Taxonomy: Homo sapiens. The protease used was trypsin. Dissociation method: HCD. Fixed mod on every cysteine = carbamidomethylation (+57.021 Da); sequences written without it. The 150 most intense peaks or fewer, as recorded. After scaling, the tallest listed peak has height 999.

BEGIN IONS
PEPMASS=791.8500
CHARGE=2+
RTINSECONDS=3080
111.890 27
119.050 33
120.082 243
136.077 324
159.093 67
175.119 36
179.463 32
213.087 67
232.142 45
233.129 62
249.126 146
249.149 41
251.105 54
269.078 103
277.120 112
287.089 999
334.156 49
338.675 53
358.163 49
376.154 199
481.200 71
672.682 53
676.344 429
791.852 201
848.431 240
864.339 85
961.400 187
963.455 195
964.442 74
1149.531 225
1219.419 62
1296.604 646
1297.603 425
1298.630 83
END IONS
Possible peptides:
- [Acetyl]-DEFWDTAPAFEGR, probability 99%
Modifications: acetylation on the N-terminus
Theoretical neutral mass: 1581.6736 Da
Error: +7.5 ppm
Backbone bonds with an ion: 7 of 12
Peaks accounted for:
120.082 → immonium F
159.093 → immonium W
175.119 → y1
232.142 → y2
249.126 → internal-EF-28
269.078 → b2-18
277.120 → internal-EF
287.089 → b2
334.156 → internal-FW
338.675 → y6^2
676.344 → y6
848.431 → y8
963.455 → y9
1149.531 → y10
1296.604 → y11
1297.603 → y11 M+1